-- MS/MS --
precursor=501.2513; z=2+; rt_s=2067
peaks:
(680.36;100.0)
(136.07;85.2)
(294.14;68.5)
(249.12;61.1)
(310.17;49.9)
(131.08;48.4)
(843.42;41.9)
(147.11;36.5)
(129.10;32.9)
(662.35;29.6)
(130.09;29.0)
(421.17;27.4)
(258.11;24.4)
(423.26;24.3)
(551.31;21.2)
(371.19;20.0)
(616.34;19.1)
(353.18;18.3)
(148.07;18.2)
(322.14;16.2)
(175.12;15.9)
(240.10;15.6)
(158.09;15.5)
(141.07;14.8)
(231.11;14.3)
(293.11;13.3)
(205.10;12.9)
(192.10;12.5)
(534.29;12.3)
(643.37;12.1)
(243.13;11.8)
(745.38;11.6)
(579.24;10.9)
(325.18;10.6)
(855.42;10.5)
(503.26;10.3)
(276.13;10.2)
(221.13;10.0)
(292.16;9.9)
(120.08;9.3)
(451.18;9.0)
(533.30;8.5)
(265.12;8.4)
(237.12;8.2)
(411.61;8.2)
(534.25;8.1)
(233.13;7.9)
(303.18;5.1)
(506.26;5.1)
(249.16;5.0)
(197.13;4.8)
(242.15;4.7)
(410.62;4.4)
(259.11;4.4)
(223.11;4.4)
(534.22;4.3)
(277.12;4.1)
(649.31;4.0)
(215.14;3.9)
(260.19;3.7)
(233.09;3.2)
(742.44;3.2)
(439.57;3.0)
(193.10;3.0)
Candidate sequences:
  (+57.02)-TYEQLYK | fairly high, 85%
  other | very low, 15%
Formula: C46H68N10O15
Calculated monoisotopic mass: 1000.4866 Da
Mass error: +1.5 ppm
Bond coverage: 6 of 6
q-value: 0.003
Taxon: Saccharomyces cerevisiae
Observed mass: 1000.488 Da
Order not fixed by the main ion series: none
Identified fragments: y1 (147.11) | y2 (310.17) | y3 (423.26) | y4 (551.31) | y5 (680.36) | y6 (843.42) | b2 (322.14) | b3 (451.18) | b4 (579.24) | y1-H2O (129.10) | y1-NH3 (130.09) | y2-H2O (292.16) | y4-H2O (533.30) | y4-NH3 (534.29) | y5-H2O (662.35) | a1 (131.08) | a2 (294.14) | EQ-H2O internal (240.10) | QL internal (242.15) | EQ internal (258.11) | YE-CO internal (265.12) | YE internal (293.11) | EQL-H2O internal (353.18) | EQL internal (371.19) | YEQ internal (421.17) | YEQL internal (534.25) | immonium Y (136.07)

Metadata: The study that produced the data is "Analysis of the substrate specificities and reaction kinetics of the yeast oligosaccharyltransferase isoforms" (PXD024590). Sample from Saccharomyces cerevisiae. The study compares the two isoforms of the yeast oligosaccharyltransferase complex, containing either Ost3p or Ost6p, purified from engineered strains that express only one isoform. Mass spectrometry of the purified complexes measured glycosylation site occupancy (after EndoH treatment) and site-specific glycan profiles on the complex glycoproteins Stt3p, Wbp1p and Ost1p. Kinetic assays with synthetic peptides and lipid-linked oligosaccharides were done separately by UPLC. Experimental condition: strain: BY4742 derivative; material: purified oligosaccharyltransferase complex; genotype: OST3 complex only (ost6 deletion, OST3 overexpression, OST4-1D4 tag); extract: tryptic peptides, EndoH deglycosylated. Proteolysis: trypsin. Run on Q Exactive, fragmented with HCD.